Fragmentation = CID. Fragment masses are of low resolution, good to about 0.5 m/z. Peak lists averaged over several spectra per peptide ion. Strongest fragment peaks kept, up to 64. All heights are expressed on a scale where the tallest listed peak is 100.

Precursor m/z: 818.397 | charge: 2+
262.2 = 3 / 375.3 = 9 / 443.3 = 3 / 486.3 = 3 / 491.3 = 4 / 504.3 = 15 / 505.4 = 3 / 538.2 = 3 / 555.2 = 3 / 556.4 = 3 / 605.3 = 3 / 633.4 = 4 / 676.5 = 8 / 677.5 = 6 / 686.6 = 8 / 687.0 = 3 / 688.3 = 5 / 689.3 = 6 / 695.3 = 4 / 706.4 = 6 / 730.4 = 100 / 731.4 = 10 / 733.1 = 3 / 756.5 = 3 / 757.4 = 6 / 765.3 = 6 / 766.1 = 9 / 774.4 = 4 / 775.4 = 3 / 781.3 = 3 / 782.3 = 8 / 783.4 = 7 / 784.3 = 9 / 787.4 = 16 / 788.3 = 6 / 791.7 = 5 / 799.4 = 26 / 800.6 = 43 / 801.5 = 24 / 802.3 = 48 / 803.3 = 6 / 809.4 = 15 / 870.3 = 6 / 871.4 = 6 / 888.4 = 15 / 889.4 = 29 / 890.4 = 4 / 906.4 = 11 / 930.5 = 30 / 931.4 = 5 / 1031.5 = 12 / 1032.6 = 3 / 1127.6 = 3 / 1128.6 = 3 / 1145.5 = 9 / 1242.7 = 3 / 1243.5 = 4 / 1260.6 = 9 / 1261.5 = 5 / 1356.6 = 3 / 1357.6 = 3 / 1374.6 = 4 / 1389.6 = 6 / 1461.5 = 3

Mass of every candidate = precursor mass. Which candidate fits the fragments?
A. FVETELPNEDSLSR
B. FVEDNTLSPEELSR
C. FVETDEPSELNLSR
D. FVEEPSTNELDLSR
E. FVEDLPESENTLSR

Option B. The b and y ion matches total 10 for A, 17 for B, 9 for C, 10 for D and 11 for E.

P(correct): 99%
Fragment matches: 262.2 y2; 375.3 y3; 486.3 y4-H2O; 491.3 b4; 504.3 y4; 505.4 y4 iso1; 605.3 b5; 633.4 y5; 688.3 b6-H2O; 689.3 b6-NH3; 695.3 y12++; 706.4 b6; 730.4 y6; 731.4 y6 iso1; 799.4 y7-H2O; 802.3 b7-NH3; 803.3 b7-NH3 iso1; 809.4 prec-H2O++; 888.4 b8-H2O; 889.4 b8-NH3; 890.4 b8-NH3 iso1; 906.4 b8; 930.5 y8; 931.4 y8 iso1; 1031.5 y9; 1032.6 y9 iso1; 1127.6 y10-H2O; 1128.6 y10-NH3; 1145.5 y10; 1242.7 y11-H2O; 1260.6 y11; 1356.6 b12-H2O; 1357.6 b12-NH3; 1374.6 b12; 1389.6 y12